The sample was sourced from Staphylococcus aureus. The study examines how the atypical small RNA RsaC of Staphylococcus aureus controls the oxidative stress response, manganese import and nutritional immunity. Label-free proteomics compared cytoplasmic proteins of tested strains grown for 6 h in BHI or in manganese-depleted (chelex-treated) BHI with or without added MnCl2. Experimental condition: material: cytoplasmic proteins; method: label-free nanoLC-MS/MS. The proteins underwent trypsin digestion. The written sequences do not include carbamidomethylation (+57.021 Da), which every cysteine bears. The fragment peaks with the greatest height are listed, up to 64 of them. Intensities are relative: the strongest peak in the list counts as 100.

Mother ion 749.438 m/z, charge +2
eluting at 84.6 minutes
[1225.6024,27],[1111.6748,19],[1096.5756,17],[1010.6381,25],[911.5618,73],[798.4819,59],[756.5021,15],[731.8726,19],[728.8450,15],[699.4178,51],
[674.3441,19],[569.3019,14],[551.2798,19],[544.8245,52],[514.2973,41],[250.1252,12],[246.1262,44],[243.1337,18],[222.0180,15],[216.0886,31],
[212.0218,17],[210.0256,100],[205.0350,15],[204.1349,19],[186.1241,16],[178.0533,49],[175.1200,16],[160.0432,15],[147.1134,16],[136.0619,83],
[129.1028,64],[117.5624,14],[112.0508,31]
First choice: EGLSTVIVGKPNVGK
ID confidence: high
Chemical formula: C66H116N18O21
Calculated monoisotopic mass: 1496.8562 Da
Matched intensity: 38%
Bonds covered: 8 of 14
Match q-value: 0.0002
Stretches of unproven order: E1-S4, G9-K10, P11-V13
Fragment matches: 129.1028 -> y_1-H2O, 147.1134 -> y_1, 186.1241 -> y_2-H2O, 204.1349 -> y_2, 514.2973 -> y_5, 569.3019 -> b_6-H2O, 699.4178 -> y_7, 798.4819 -> y_8, 911.5618 -> y_9, 1010.6381 -> y_10, 1111.6748 -> y_11